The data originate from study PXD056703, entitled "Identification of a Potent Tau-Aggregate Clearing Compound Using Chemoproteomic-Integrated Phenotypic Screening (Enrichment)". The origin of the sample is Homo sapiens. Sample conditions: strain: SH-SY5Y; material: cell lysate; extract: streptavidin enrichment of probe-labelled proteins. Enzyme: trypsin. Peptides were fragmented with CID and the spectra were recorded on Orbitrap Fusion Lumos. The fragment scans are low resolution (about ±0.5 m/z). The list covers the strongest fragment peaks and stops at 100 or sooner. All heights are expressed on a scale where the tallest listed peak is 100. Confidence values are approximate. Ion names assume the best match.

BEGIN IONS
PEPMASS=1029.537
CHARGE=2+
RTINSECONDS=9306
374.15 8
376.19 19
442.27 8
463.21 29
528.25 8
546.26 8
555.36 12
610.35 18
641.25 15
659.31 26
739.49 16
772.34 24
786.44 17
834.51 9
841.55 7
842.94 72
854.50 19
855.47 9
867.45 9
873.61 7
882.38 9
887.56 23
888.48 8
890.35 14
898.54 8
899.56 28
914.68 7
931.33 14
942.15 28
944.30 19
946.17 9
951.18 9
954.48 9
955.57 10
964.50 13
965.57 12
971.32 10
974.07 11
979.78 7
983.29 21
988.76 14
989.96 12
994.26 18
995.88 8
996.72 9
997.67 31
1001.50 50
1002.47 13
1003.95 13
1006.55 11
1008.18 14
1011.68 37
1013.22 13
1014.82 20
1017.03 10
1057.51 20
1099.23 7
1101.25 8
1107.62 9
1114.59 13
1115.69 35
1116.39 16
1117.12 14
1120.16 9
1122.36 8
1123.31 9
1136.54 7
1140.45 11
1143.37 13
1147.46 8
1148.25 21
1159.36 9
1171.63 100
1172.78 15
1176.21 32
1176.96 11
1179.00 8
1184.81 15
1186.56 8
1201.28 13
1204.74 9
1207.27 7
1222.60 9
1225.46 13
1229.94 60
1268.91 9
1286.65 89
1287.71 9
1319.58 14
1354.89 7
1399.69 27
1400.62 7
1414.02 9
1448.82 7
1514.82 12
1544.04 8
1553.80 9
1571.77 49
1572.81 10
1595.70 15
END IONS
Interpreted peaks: 374.15 is b3, 376.19 is y1, 463.21 is y2, 610.35 is y3, 641.25 is b6-H2O, 659.31 is b6, 739.49 is y4, 772.34 is b7, 786.44 is y12++, 842.94 is y13++, 854.50 is y5, 855.47 is y5 13C, 887.56 is b8, 888.48 is b8 13C, 899.56 is y14++, 944.30 is b9, 1001.50 is y6, 1002.47 is y6 13C, 1057.51 is b10, 1114.59 is y7, 1171.63 is y8, 1172.78 is y8 13C, 1186.56 is b11-H2O, 1204.74 is b11, 1286.65 is y9, 1287.71 is y9 13C, 1319.58 is b12, 1399.69 is y10, 1400.62 is y10 13C, 1448.82 is b13, 1514.82 is y11, 1571.77 is y12, 1572.81 is y12 13C, 1595.70 is b14
Peptide call: FLILGDIDGLM(+15.99)DEFSK(+229.16)
Assignment confidence: 99%
PTMs: oxidation on M11 and a TMT 6/10/11-plex tag on K16
Formula: C91[13C]4H149N18[15N]O29S
Calculated mass: 2057.0594 Da
Share of listed intensity explained: 49%
Cleavages seen: 14 of 15
Protein: Nuclear pore complex protein Nup107 (NUP107, P57740)
Taxon: Homo sapiens
Stretches of unproven order: F1-L2